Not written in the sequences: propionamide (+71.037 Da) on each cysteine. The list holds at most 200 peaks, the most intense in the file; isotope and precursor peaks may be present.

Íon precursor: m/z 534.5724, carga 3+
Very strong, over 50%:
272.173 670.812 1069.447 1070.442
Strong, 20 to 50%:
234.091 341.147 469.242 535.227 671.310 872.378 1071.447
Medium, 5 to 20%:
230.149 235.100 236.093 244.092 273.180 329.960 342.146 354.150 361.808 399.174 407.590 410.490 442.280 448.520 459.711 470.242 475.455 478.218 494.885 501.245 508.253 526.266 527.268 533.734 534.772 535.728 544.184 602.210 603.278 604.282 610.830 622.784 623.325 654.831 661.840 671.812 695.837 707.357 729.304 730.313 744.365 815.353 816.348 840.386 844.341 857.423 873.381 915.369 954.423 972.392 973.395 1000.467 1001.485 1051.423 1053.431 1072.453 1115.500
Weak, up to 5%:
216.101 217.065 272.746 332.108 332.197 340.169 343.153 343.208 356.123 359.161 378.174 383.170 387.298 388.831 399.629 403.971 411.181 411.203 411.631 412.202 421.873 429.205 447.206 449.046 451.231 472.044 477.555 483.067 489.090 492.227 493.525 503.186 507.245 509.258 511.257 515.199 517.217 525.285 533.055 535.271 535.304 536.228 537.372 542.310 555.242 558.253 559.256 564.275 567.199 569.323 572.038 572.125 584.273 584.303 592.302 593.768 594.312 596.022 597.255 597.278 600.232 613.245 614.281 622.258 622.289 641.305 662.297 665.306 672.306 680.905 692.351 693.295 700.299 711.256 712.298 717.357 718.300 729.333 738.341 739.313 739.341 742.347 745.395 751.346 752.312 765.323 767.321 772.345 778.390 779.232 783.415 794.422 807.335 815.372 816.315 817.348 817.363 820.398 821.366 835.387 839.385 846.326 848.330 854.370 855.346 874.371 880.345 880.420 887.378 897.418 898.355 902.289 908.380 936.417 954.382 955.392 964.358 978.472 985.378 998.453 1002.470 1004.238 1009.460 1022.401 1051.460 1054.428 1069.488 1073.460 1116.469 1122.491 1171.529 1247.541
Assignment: SCPGADKGPDTDDPR
Posterior probability: 99%
Mods: only the fixed ones
Mass error: +10.4 ppm
Source protein: Protein kinase C alpha type (PRKCA, P17252)
Protein's organism: Homo sapiens
Observed mass: 1600.695 Da
Matched peaks: 234.091: a2, 244.092: int. GAD, 272.173: y2, 332.108: int. DTD, 341.147: int. PGAD, 399.174: y7-H2O²⁺, 469.242: int. PGADK, 470.242: int. PGADK iso1, 492.227: y9-NH3²⁺, 526.266: int. PGADKG, 527.268: int. PGADKG iso1, 558.253: y10²⁺, 593.768: y11²⁺, 603.278: y5, 604.282: y5 iso1, 622.289: y12²⁺, 662.297: y13-NH3²⁺, 670.812: y13²⁺, 671.310: y13²⁺ iso1, 671.812: y13²⁺ iso2, 700.299: y6-H2O, 712.298: b7-H2O, 718.300: y6, 730.313: b7, 815.353: y7, 854.370: y8-H2O, 855.346: y8-NH3, 872.378: y8, 873.381: y8 iso1, 1000.467: y9, 1115.500: y10

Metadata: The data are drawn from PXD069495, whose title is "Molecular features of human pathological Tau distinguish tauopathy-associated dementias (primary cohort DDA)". Sample from Homo sapiens. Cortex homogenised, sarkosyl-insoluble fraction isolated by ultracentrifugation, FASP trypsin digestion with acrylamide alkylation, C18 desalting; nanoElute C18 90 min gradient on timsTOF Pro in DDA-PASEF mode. Recorded for this sample: material: cerebral cortex; clinical group: Alzheimer disease; extract: sarkosyl-insoluble fraction. Enzyme: trypsin. These spectra were measured on timsTOF Pro.